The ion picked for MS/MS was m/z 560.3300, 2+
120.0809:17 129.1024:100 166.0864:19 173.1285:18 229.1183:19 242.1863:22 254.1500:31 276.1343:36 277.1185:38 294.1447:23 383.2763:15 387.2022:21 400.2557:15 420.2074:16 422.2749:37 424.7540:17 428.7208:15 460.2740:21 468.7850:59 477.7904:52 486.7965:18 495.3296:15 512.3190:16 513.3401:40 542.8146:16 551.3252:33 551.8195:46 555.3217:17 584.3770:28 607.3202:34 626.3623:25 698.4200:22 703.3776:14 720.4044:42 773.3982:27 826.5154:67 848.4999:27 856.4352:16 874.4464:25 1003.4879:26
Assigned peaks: {"b8": 826.5154, "b9-H2O(2+)": 468.7850, "b9(2+)": 477.7904, "precursor-NH3(2+)": 551.8195, "y6": 720.4044, "b5": 513.3401, "y2-NH3": 277.1185, "y2-H2O": 276.1343, "y5": 607.3202, "precursor-H2O(2+)": 551.3252, "b3-H2O": 254.1500, "b6": 584.3770, "y7": 848.4999, "y2": 294.1447, "b7": 698.4200, "internal-LK": 242.1863, "y1": 166.0864, "imm(F)": 120.0809, "y7(2+)": 424.7540, "b5-H2O": 495.3296, "b4": 400.2557, "y6-NH3": 703.3776}
Plausible peptides:
1. GTLKIANKQF: secure
Chemical formula: C51H86N14O14
Share of listed intensity explained: 61%
Bonds covered: 7 of 9
Protein match: Replication protein A 70 kDa DNA-binding subunit (RPA1, P27694)
Position in protein: 260-269
Species: Homo sapiens
Neutral mass: 1118.645 Da
Stretches of unproven order: G1-L3

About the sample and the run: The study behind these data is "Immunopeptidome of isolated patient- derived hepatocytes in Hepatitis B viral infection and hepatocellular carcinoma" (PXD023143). The specimen is from Homo sapiens. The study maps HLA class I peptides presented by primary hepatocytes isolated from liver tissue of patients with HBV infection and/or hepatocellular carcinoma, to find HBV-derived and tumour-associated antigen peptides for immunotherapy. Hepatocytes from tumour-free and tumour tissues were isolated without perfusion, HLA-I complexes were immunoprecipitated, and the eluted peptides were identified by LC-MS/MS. Enzyme field: none; sample not digested. Fragmentation was carried out by HCD, with Orbitrap Fusion Lumos as the instrument.